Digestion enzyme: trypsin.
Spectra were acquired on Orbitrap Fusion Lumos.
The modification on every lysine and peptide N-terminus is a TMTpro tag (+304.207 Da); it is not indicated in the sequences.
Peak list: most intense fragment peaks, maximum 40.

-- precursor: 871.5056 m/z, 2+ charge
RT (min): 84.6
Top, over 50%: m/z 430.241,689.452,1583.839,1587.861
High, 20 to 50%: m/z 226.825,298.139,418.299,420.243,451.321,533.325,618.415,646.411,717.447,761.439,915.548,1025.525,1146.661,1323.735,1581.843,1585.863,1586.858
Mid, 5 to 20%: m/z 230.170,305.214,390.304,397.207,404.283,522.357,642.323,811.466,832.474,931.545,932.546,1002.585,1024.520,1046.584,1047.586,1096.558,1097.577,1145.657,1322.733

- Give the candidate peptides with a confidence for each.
  1. LIDDAVAW(+31.99)AK: very likely, 90%

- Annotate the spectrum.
  y1 451.321
y2 522.357
y4 811.466
b1 418.299
b3 646.411
b4 761.439
b5 832.474
b6 931.545
b7 1002.585
a1 390.304
a3 618.415
tag ion 305.214
b6 M+1 932.546

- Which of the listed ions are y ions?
  y1, y2 and y4.

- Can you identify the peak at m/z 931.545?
  The ion b6 gives the peak at m/z 931.545; it corresponds to the first 6 residues (LIDDAV), charge 1+.